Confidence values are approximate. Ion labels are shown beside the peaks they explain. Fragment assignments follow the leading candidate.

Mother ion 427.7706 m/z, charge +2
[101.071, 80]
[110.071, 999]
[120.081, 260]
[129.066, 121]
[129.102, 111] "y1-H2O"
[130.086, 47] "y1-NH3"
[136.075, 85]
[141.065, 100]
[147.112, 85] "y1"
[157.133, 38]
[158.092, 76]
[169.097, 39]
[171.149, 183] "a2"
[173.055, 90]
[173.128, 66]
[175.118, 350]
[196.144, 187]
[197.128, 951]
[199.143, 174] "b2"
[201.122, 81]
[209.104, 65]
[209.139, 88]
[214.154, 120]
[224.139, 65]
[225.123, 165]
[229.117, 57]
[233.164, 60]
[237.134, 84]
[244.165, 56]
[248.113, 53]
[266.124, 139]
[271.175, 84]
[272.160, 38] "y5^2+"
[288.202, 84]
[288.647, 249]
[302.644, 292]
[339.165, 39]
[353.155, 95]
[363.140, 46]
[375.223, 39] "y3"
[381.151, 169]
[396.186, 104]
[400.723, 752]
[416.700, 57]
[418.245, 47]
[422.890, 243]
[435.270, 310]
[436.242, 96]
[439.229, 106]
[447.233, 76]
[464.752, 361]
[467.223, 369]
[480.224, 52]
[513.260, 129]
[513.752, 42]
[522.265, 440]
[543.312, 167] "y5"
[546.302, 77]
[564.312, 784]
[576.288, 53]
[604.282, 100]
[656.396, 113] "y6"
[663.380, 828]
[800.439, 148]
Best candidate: VVIPALDK (very likely, 90%)
Mods: none | Elemental formula: C40H71N9O11 | Order taken from the database: P4-A5, L6-D7

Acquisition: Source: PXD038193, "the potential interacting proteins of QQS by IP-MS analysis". Sample species: Arabidopsis thaliana. Conditions of this sample: material: anthers; time: flower stage 12-15; genotype: wild type; extract: anti-FLAG immunoprecipitation. Enzyme used for proteolysis: trypsin. Peptides were fragmented with HCD and the spectra were recorded on LTQ.